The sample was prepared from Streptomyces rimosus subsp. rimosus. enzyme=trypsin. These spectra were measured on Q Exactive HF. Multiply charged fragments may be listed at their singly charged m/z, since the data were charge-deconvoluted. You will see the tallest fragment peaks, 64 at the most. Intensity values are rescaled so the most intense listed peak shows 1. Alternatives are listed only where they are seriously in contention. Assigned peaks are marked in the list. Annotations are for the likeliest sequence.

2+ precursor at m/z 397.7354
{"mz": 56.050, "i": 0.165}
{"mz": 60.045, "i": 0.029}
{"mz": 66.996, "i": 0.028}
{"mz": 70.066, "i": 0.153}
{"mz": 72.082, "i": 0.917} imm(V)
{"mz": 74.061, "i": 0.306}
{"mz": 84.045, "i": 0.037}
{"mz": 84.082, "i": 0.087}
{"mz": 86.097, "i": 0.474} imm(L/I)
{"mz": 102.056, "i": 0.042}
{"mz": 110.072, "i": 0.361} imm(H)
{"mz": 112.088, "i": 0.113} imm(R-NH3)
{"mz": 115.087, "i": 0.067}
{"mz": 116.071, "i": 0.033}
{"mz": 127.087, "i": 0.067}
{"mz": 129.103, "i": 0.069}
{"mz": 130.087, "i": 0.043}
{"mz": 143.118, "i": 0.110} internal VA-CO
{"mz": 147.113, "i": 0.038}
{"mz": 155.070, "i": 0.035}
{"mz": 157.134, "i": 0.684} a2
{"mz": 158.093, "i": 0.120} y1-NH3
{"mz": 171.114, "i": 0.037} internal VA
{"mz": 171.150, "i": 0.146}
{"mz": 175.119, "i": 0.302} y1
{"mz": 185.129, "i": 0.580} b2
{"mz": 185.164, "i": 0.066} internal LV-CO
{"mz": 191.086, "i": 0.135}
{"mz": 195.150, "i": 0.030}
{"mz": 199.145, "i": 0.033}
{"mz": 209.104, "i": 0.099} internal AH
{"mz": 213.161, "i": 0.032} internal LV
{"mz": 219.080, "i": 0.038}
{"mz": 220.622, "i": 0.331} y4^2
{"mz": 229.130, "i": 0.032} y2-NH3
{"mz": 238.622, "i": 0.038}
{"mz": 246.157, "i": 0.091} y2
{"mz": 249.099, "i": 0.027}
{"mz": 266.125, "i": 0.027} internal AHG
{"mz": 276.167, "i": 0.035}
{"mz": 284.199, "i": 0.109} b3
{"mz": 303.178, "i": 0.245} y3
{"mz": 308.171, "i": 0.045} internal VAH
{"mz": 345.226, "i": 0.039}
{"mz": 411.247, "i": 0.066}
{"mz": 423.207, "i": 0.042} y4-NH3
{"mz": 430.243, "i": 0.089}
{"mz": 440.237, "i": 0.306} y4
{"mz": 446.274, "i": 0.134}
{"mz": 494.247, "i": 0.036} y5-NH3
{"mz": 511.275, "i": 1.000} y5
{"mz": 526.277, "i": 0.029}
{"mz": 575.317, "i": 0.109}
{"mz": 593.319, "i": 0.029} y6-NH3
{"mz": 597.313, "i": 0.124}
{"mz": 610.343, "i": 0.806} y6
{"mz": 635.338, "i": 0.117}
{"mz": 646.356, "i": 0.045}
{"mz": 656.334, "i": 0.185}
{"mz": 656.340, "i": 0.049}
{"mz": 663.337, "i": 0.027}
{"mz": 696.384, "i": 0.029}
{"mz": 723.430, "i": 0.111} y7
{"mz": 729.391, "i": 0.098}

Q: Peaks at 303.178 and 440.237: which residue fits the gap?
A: A gap of 137.059 fits histidine (H), residue mass 137.059.

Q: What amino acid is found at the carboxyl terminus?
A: R = arginine.

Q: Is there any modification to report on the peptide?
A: No, none.

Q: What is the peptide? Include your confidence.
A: ALVAHGAR
Reliability: high